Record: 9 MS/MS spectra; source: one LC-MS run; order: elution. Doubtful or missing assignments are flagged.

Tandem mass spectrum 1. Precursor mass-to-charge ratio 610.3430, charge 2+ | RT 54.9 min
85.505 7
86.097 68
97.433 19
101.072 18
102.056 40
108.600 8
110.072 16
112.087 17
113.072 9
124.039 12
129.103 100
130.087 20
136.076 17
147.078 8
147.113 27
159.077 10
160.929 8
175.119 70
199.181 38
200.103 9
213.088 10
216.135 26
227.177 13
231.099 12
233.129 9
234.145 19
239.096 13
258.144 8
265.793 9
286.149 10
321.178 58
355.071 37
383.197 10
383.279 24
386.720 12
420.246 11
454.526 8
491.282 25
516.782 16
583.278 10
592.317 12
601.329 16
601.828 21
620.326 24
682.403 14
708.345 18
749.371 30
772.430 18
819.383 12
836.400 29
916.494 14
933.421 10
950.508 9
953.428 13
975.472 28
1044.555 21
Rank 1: LLRQGNYAQR as its M+1 isotope
Match probability: 99%
Alternatives: none
Elemental formula: C52H87N19O15
Cleavages seen: 6 of 9
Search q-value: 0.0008
Source protein: Histone H2A (H2ac1, Q8CGP4)
Location: 34-43
Order not fixed by the main ion series: G5-N6, Y7-A8
Assignments:
85.505 7 n/a
86.097 68 immonium L/I
97.433 19 n/a
101.072 18 immonium Q
102.056 40 n/a
108.600 8 n/a
110.072 16 n/a
112.087 17 immonium R-NH3
113.072 9 n/a
124.039 12 n/a
129.103 100 n/a
130.087 20 n/a
136.076 17 immonium Y
147.078 8 n/a
147.113 27 n/a
159.077 10 n/a
160.929 8 n/a
175.119 70 y1
199.181 38 a2
200.103 9 n/a
213.088 10 n/a
216.135 26 n/a
227.177 13 b2
231.099 12 n/a
233.129 9 n/a
234.145 19 n/a
239.096 13 n/a
258.144 8 n/a
265.793 9 n/a
286.149 10 y2-NH3
321.178 58 n/a
355.071 37 n/a
383.197 10 n/a
383.279 24 b3
386.720 12 n/a
420.246 11 n/a
454.526 8 n/a
491.282 25 n/a
516.782 16 n/a
583.278 10 n/a
592.317 12 n/a
601.329 16 p-NH3(2+)
601.828 21 p-NH3(2+) 13C
620.326 24 n/a
682.403 14 b6
708.345 18 y6
749.371 30 n/a
772.430 18 n/a
819.383 12 y7-NH3
836.400 29 y7
916.494 14 b8
933.421 10 n/a
950.508 9 n/a
953.428 13 n/a
975.472 28 y8-NH3
1044.555 21 b9

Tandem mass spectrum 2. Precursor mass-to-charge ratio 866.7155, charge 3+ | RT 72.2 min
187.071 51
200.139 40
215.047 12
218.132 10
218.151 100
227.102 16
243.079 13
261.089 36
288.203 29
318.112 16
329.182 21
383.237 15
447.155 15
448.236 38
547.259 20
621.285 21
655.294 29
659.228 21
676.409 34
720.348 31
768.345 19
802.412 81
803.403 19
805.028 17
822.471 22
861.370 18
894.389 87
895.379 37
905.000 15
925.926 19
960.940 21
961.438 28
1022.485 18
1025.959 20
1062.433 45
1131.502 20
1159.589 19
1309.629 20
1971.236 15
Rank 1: GEMETEAKGEPESEAKGEMETEAK as its M+1 isotope
Match probability: 99%
Alternatives: none
Elemental formula: C104H169N27O46S2
Cleavages seen: 12 of 23
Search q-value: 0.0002
Source protein: Germ cell nuclear acidic protein (Gcna, A0A1D9BZF0)
Order not fixed by the main ion series: G1-E2, T5-E6, A7-K8, G9-E10, P11-E12, S13-E14, G17-E20, T21-E22, A23-K24
Assignments:
187.071 51 b2
200.139 40 y2-H2O
215.047 12 n/a
218.132 10 n/a
218.151 100 y2
227.102 16 internal EP
243.079 13 internal EM-H2O
261.089 36 internal EM
288.203 29 n/a
318.112 16 b3
329.182 21 y3-H2O
383.237 15 n/a
447.155 15 b4
448.236 38 y4
547.259 20 y10(2+)
621.285 21 n/a
655.294 29 y12(2+)
659.228 21 b6-H2O
676.409 34 n/a
720.348 31 n/a
768.345 19 y14(2+)
802.412 81 n/a
803.403 19 n/a
805.028 17 n/a
822.471 22 n/a
861.370 18 y16(2+)
894.389 87 y8
895.379 37 n/a
905.000 15 n/a
925.926 19 n/a
960.940 21 y18(2+)
961.438 28 y18(2+) 13C
1022.485 18 y9
1025.959 20 n/a
1062.433 45 b10
1131.502 20 y21-H2O(2+)
1159.589 19 n/a
1309.629 20 n/a
1971.236 15 n/a

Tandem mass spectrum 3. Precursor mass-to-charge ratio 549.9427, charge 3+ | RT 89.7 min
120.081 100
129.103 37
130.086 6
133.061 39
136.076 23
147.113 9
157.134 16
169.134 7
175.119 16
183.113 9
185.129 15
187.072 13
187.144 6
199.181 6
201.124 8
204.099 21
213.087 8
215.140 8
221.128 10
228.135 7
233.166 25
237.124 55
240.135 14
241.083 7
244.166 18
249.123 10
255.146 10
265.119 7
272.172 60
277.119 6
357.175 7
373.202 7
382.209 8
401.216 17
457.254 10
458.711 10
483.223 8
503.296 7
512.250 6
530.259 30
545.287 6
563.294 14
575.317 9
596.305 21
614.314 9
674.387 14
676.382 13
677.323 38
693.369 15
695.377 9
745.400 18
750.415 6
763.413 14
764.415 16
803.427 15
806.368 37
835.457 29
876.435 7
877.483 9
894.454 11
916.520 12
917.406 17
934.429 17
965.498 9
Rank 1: EKQDLVQEFEEPR as its M+1 isotope
Match probability: 99%
Alternatives: none
Elemental formula: C71H111N19O26
Cleavages seen: 8 of 12
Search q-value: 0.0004
Source protein: X-linked lymphocyte-regulated protein 3C (Xlr3c, Q61806)
Location: 61-73
Order not fixed by the main ion series: E1-L5
Assignments:
120.081 100 immonium F
129.103 37 n/a
130.086 6 n/a
133.061 39 n/a
136.076 23 n/a
147.113 9 n/a
157.134 16 n/a
169.134 7 n/a
175.119 16 y1
183.113 9 n/a
185.129 15 n/a
187.072 13 n/a
187.144 6 n/a
199.181 6 n/a
201.124 8 n/a
204.099 21 n/a
213.087 8 n/a
215.140 8 n/a
221.128 10 n/a
228.135 7 n/a
233.166 25 n/a
237.124 55 n/a
240.135 14 b2-H2O
241.083 7 n/a
244.166 18 n/a
249.123 10 n/a
255.146 10 y2-NH3
265.119 7 n/a
272.172 60 y2
277.119 6 n/a
357.175 7 internal QDL
373.202 7 n/a
382.209 8 n/a
401.216 17 y3
457.254 10 n/a
458.711 10 y7-H2O(2+)
483.223 8 b4-H2O
503.296 7 n/a
512.250 6 y4-H2O
530.259 30 y4
545.287 6 n/a
563.294 14 n/a
575.317 9 n/a
596.305 21 b5-H2O
614.314 9 b5
674.387 14 n/a
676.382 13 n/a
677.323 38 y5
693.369 15 n/a
695.377 9 b6-H2O
745.400 18 n/a
750.415 6 n/a
763.413 14 n/a
764.415 16 n/a
803.427 15 n/a
806.368 37 y6
835.457 29 n/a
876.435 7 n/a
877.483 9 n/a
894.454 11 n/a
916.520 12 n/a
917.406 17 y7-NH3
934.429 17 y7
965.498 9 n/a

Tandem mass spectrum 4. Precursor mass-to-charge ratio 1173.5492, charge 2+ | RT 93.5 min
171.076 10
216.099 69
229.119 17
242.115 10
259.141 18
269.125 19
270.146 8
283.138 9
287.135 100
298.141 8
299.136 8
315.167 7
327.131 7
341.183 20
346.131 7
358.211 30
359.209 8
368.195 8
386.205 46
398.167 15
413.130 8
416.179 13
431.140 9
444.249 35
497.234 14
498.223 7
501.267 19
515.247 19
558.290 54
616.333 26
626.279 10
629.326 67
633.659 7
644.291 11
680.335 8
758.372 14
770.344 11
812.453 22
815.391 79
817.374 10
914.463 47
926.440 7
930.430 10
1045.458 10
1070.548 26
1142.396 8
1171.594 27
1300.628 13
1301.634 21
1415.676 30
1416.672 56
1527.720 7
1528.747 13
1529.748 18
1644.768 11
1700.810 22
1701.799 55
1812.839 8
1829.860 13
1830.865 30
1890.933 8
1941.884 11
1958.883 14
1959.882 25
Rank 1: SGAAVEEGDIDETGVVGEAGGPAEK as its M+2 isotope
Match probability: 99%
Alternatives: none
Elemental formula: C96H154N26O42
Cleavages seen: 17 of 24
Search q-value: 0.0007
Source protein: PNMA family member 6E (Pnma6e, A0A140LIU8)
Location: 138-162
Order not fixed by the main ion series: S1-A3, G8-D9, G14-V15, P22-K25
Assignments:
171.076 10 n/a
216.099 69 b3
229.119 17 internal VE
242.115 10 n/a
259.141 18 a4
269.125 19 b4-H2O
270.146 8 n/a
283.138 9 n/a
287.135 100 b4
298.141 8 internal PAE
299.136 8 n/a
315.167 7 n/a
327.131 7 n/a
341.183 20 n/a
346.131 7 n/a
358.211 30 a5
359.209 8 n/a
368.195 8 b5-H2O
386.205 46 b5
398.167 15 n/a
413.130 8 n/a
416.179 13 n/a
431.140 9 internal EEGD
444.249 35 y4
497.234 14 b6-H2O
498.223 7 n/a
501.267 19 y5
515.247 19 b6
558.290 54 y6
616.333 26 n/a
626.279 10 b7-H2O
629.326 67 y7
633.659 7 n/a
644.291 11 b7
680.335 8 n/a
758.372 14 y8
770.344 11 n/a
812.453 22 n/a
815.391 79 y9
817.374 10 n/a
914.463 47 y10
926.440 7 n/a
930.430 10 n/a
1045.458 10 n/a
1070.548 26 y12
1142.396 8 n/a
1171.594 27 y13
1300.628 13 y14
1301.634 21 y14 13C
1415.676 30 y15
1416.672 56 y15 13C
1527.720 7 n/a
1528.747 13 y16
1529.748 18 y16 13C
1644.768 11 n/a
1700.810 22 y18
1701.799 55 y18 13C
1812.839 8 y19-NH3
1829.860 13 y19
1830.865 30 y19 13C
1890.933 8 n/a
1941.884 11 y20-NH3
1958.883 14 y20
1959.882 25 y20 13C

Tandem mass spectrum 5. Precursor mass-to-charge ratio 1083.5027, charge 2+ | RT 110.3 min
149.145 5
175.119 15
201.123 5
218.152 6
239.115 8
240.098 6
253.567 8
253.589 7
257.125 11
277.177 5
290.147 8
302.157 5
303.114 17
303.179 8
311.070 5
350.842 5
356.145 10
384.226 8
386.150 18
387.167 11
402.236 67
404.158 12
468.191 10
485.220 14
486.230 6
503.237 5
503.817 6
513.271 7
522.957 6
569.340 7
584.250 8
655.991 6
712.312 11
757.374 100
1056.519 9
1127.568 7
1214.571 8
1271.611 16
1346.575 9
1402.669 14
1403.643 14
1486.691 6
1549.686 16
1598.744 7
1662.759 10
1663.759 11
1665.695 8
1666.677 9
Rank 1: NGMTVLM[+15.9949]MGSADALPEEPSAK as its M+1 isotope
Match probability: 90%
Alternatives: NGMTVLMM[+15.9949]GSADALPEEPSAK as its M+1 isotope (confidence 5%)
The fragments leave the site open.
Elemental formula: C89H149N23O33S3
Cleavages seen: 12 of 20
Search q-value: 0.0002
Source protein: Ubiquitin carboxyl-terminal hydrolase 14 (Usp14, Q9JMA1)
Location: 65-85
Order not fixed by the main ion series: N1-M3, D12-L14, P15-E17, P18-S19, A20-K21
Assignments (best match):
149.145 5 n/a
175.119 15 n/a
201.123 5 y2-NH3
218.152 6 y2
239.115 8 n/a
240.098 6 n/a
253.567 8 n/a
253.589 7 n/a
257.125 11 n/a
277.177 5 n/a
290.147 8 n/a
302.157 5 n/a
303.114 17 b3
303.179 8 n/a
311.070 5 n/a
350.842 5 n/a
356.145 10 internal PEE
384.226 8 y4-H2O
386.150 18 b4-H2O
387.167 11 n/a
402.236 67 y4
404.158 12 b4
468.191 10 n/a
485.220 14 b5-H2O
486.230 6 n/a
503.237 5 b5
503.817 6 n/a
513.271 7 y5-H2O
522.957 6 n/a
569.340 7 n/a
584.250 8 n/a
655.991 6 n/a
712.312 11 n/a
757.374 100 y7
1056.519 9 y10
1127.568 7 y11
1214.571 8 y12
1271.611 16 y13
1346.575 9 n/a
1402.669 14 y14
1403.643 14 n/a
1486.691 6 n/a
1549.686 16 y15
1598.744 7 n/a
1662.759 10 y16
1663.759 11 y16 13C
1665.695 8 n/a
1666.677 9 n/a

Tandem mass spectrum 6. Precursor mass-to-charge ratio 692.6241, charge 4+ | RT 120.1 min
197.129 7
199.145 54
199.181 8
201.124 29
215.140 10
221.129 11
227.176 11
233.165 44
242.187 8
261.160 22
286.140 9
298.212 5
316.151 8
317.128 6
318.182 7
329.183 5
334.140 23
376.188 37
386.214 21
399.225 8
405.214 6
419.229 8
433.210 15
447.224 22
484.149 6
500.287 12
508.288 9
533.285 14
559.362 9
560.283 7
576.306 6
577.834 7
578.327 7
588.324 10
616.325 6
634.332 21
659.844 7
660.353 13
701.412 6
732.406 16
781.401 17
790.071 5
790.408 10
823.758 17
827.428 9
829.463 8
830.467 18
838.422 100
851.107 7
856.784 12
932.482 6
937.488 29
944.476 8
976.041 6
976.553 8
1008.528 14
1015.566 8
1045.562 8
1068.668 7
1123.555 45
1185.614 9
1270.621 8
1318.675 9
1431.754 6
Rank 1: VVVTGDNMGHVILLSTDGKELWNLR as its M+1 isotope
Match probability: 95%
Alternatives: none
Elemental formula: C122H200N34O37S
Cleavages seen: 11 of 24
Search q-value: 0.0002
Source protein: DNA damage-binding protein 2 (Ddb2, Q99J79)
Location: 215-239
Order not fixed by the main ion series: G5-M8, G9-V11, T16-D17, G18-E20, W22-R25
Assignments:
197.129 7 n/a
199.145 54 b2
199.181 8 n/a
201.124 29 n/a
215.140 10 n/a
221.129 11 n/a
227.176 11 n/a
233.165 44 n/a
242.187 8 n/a
261.160 22 n/a
286.140 9 n/a
298.212 5 b3
316.151 8 n/a
317.128 6 n/a
318.182 7 n/a
329.183 5 n/a
334.140 23 n/a
376.188 37 n/a
386.214 21 n/a
399.225 8 n/a
405.214 6 n/a
419.229 8 n/a
433.210 15 n/a
447.224 22 n/a
484.149 6 n/a
500.287 12 n/a
508.288 9 y8(2+)
533.285 14 n/a
559.362 9 n/a
560.283 7 n/a
576.306 6 n/a
577.834 7 n/a
578.327 7 n/a
588.324 10 y4
616.325 6 y10(2+)
634.332 21 n/a
659.844 7 y11(2+)
660.353 13 n/a
701.412 6 y5
732.406 16 n/a
781.401 17 n/a
790.071 5 y21(3+)
790.408 10 y21(3+) 13C
823.758 17 y22(3+)
827.428 9 n/a
829.463 8 y14(2+)
830.467 18 n/a
838.422 100 n/a
851.107 7 n/a
856.784 12 y23(3+)
932.482 6 n/a
937.488 29 n/a
944.476 8 n/a
976.041 6 y17(2+)
976.553 8 n/a
1008.528 14 n/a
1015.566 8 y8
1045.562 8 n/a
1068.668 7 n/a
1123.555 45 n/a
1185.614 9 n/a
1270.621 8 n/a
1318.675 9 y11
1431.754 6 y12

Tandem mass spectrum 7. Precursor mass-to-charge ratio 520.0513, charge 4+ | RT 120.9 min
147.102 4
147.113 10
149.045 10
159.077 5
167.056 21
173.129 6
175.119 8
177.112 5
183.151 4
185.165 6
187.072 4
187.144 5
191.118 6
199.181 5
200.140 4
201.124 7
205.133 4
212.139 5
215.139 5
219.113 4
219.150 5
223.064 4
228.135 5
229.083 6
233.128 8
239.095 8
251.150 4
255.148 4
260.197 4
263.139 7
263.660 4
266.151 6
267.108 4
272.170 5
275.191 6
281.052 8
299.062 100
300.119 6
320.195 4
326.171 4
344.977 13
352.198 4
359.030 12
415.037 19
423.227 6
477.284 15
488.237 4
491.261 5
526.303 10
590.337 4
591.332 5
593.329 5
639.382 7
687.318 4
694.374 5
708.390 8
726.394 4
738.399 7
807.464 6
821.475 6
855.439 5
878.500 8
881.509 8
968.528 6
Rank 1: VQDAENKALLLEILHEIK as its M+1 isotope
Match probability: 65%
Alternatives: none
Assignments:
147.102 4 n/a
147.113 10 y1
149.045 10 n/a
159.077 5 n/a
167.056 21 n/a
173.129 6 n/a
175.119 8 n/a
177.112 5 n/a
183.151 4 n/a
185.165 6 n/a
187.072 4 n/a
187.144 5 n/a
191.118 6 n/a
199.181 5 n/a
200.140 4 a2
201.124 7 n/a
205.133 4 n/a
212.139 5 n/a
215.139 5 n/a
219.113 4 n/a
219.150 5 n/a
223.064 4 n/a
228.135 5 b2
229.083 6 n/a
233.128 8 n/a
239.095 8 n/a
251.150 4 n/a
255.148 4 n/a
260.197 4 y2
263.139 7 n/a
263.660 4 n/a
266.151 6 n/a
267.108 4 n/a
272.170 5 n/a
275.191 6 n/a
281.052 8 n/a
299.062 100 n/a
300.119 6 n/a
320.195 4 y5(2+)
326.171 4 n/a
344.977 13 n/a
352.198 4 n/a
359.030 12 n/a
415.037 19 n/a
423.227 6 n/a
477.284 15 n/a
488.237 4 n/a
491.261 5 n/a
526.303 10 y4
590.337 4 n/a
591.332 5 n/a
593.329 5 n/a
639.382 7 y5
687.318 4 n/a
694.374 5 n/a
708.390 8 n/a
726.394 4 n/a
738.399 7 n/a
807.464 6 n/a
821.475 6 n/a
855.439 5 n/a
878.500 8 n/a
881.509 8 y7
968.528 6 n/a

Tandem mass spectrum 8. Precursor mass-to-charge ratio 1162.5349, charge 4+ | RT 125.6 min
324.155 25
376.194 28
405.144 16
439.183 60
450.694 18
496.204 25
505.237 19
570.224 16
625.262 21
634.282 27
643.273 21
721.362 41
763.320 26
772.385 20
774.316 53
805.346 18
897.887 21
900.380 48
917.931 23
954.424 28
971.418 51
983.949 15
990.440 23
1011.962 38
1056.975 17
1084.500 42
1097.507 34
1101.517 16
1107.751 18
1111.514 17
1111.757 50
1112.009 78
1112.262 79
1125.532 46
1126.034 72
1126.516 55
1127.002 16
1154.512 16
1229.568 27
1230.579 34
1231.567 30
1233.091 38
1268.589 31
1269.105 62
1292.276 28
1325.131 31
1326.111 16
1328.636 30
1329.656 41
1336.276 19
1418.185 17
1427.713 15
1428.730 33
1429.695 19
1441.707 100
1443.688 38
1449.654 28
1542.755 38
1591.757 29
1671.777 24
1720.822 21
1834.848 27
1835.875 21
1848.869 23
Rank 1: FGPPEDMPQTSSSHSDLGQLASQGGLGMYETPLFLAHEEESGGR
Match probability: 90%
Alternatives: none
Elemental formula: C199H300N54O71S2
Cleavages seen: 20 of 43
Order not fixed by the main ion series: F1-G2, P3-D6, P8-Q19, S22-Q23, G24-L26, G27-M28, P32-L33, S41-R44
Assignments:
324.155 25 internal PPE
376.194 28 y4
405.144 16 n/a
439.183 60 internal PPED
450.694 18 y8(2+)
496.204 25 n/a
505.237 19 y5
570.224 16 internal PPEDM
625.262 21 b6-H2O
634.282 27 y6
643.273 21 b6
721.362 41 y13(2+)
763.320 26 y7
772.385 20 n/a
774.316 53 b7
805.346 18 n/a
897.887 21 n/a
900.380 48 y8
917.931 23 y16(2+)
954.424 28 n/a
971.418 51 y9
983.949 15 n/a
990.440 23 n/a
1011.962 38 y18(2+)
1056.975 17 n/a
1084.500 42 y10
1097.507 34 n/a
1101.517 16 n/a
1107.751 18 n/a
1111.514 17 y42(4+)
1111.757 50 y42(4+) 13C
1112.009 78 y42(4+) 13C2
1112.262 79 y42(4+) 13C3
1125.532 46 y21(2+)
1126.034 72 y21(2+) 13C
1126.516 55 b22-H2O(2+)
1127.002 16 b22-NH3(2+)
1154.512 16 n/a
1229.568 27 n/a
1230.579 34 n/a
1231.567 30 y11
1233.091 38 y23(2+)
1268.589 31 y24(2+)
1269.105 62 n/a
1292.276 28 n/a
1325.131 31 y25(2+)
1326.111 16 n/a
1328.636 30 n/a
1329.656 41 n/a
1336.276 19 n/a
1418.185 17 n/a
1427.713 15 n/a
1428.730 33 n/a
1429.695 19 n/a
1441.707 100 y13
1443.688 38 n/a
1449.654 28 n/a
1542.755 38 y14
1591.757 29 n/a
1671.777 24 y15
1720.822 21 n/a
1834.848 27 y16
1835.875 21 n/a
1848.869 23 n/a

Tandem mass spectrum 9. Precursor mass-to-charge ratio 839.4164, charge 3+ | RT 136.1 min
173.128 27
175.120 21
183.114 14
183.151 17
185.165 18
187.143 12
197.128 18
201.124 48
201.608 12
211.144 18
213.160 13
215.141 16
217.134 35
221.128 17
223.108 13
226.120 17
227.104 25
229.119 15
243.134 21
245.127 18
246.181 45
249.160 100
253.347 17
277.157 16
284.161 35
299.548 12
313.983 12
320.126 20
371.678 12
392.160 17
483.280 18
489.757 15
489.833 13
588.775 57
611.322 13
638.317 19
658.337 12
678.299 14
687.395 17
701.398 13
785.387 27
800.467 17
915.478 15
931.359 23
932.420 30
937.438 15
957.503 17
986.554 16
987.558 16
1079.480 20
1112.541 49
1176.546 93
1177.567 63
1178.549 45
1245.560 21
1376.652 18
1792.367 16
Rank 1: LSTVSGTLESYSLPFM[+15.9949]FYNDVK as its M+2 isotope
Match probability: 90%
Alternatives: none
Elemental formula: C115H172N24O37S
Cleavages seen: 8 of 21
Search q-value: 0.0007
Source protein: Structural maintenance of chromosomes flexible hinge domain-containing protein 1 (Smchd1, Q6P5D8)
Location: 1598-1619
Order not fixed by the main ion series: L1-S2, T3-Y11, S12-L13, Y18-D20, V21-K22
Assignments:
173.128 27 a2
175.120 21 n/a
183.114 14 b2-H2O
183.151 17 n/a
185.165 18 n/a
187.143 12 n/a
197.128 18 n/a
201.124 48 b2
201.608 12 n/a
211.144 18 n/a
213.160 13 n/a
215.141 16 n/a
217.134 35 n/a
221.128 17 n/a
223.108 13 n/a
226.120 17 n/a
227.104 25 n/a
229.119 15 n/a
243.134 21 n/a
245.127 18 n/a
246.181 45 y2
249.160 100 n/a
253.347 17 n/a
277.157 16 n/a
284.161 35 b3-H2O
299.548 12 n/a
313.983 12 n/a
320.126 20 n/a
371.678 12 n/a
392.160 17 n/a
483.280 18 n/a
489.757 15 n/a
489.833 13 n/a
588.775 57 y9(2+)
611.322 13 n/a
638.317 19 y5
658.337 12 n/a
678.299 14 n/a
687.395 17 n/a
701.398 13 n/a
785.387 27 y6
800.467 17 n/a
915.478 15 n/a
931.359 23 n/a
932.420 30 y7
937.438 15 n/a
957.503 17 b10-H2O
986.554 16 n/a
987.558 16 n/a
1079.480 20 y8
1112.541 49 y9-CH4SO
1176.546 93 y9
1177.567 63 n/a
1178.549 45 n/a
1245.560 21 n/a
1376.652 18 y11
1792.367 16 n/a

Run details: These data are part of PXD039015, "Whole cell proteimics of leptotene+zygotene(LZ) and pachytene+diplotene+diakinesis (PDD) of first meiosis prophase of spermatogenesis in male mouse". The material is from Mus musculus. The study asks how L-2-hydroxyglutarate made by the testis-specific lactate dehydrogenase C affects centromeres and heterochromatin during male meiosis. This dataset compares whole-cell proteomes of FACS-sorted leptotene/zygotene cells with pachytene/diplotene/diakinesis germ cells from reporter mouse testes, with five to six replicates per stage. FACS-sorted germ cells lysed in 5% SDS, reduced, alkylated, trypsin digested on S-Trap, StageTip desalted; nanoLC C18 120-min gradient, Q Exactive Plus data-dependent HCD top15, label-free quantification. For digestion, trypsin was used. Which instrument and fragmentation? Q Exactive Plus and HCD.